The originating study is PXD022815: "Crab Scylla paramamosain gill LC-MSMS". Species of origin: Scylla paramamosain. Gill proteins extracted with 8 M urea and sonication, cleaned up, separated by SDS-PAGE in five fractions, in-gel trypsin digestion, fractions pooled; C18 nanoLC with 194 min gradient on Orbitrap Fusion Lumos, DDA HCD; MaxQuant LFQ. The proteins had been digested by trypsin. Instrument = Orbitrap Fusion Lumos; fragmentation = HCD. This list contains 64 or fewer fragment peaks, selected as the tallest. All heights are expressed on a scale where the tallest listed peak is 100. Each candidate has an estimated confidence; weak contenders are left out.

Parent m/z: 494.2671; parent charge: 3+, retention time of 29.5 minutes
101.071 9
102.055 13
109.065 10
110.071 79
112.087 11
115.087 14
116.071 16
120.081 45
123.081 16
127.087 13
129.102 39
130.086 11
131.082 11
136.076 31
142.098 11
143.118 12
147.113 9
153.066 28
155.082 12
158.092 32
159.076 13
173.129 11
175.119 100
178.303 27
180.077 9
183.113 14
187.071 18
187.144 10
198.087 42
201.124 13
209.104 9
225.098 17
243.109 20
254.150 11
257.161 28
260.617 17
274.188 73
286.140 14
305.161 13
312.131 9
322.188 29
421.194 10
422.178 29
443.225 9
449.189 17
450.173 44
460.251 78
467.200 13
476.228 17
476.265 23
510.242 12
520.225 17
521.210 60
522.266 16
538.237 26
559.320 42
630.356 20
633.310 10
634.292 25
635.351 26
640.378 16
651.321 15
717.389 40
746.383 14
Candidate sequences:
#1 QSNHALLSAVGEVR - 99%
Mods: none; Formula: C62H105N21O21; Monoisotopic mass: 1479.7794 Da; Precursor error: +0.1 ppm; Intensity explained: 66%; Backbone bonds with an ion: 9 of 13; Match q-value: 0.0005; Protein: Vinculin (O3P69_016354, A0AAW0TDW0); Species: Scylla paramamosain; Observed mass: 1479.779 Da; Residues whose order the peaks leave open: Q1-H4, G11-E12
Peaks accounted for: 175.12 y1, 274.19 y2, 460.25 y4, 559.32 y5, 630.36 y6, 717.39 y7, 467.20 b4, 538.24 b5, 651.32 b6, 158.09 y1-NH3, 257.16 y2-NH3, 443.23 y4-NH3, 198.09 b2-H2O, 312.13 b3-H2O, 449.19 b4-H2O, 450.17 b4-NH3, 225.10 b4-H2O++, 520.23 b5-H2O, 521.21 b5-NH3, 260.62 b5-H2O++, 633.31 b6-H2O, 634.29 b6-NH3, 101.07 a1, 510.24 a5, 131.08 internal-SA-CO, 159.08 internal-SA, 173.13 internal-LS-CO, 183.11 internal-LS-H2O, 187.07 internal-GE, 201.12 internal-LS, 209.10 internal-HA, 286.14 internal-VGE, 322.19 internal-HAL, 102.06 immonium E, 110.07 immonium H, 112.09 immonium R-NH3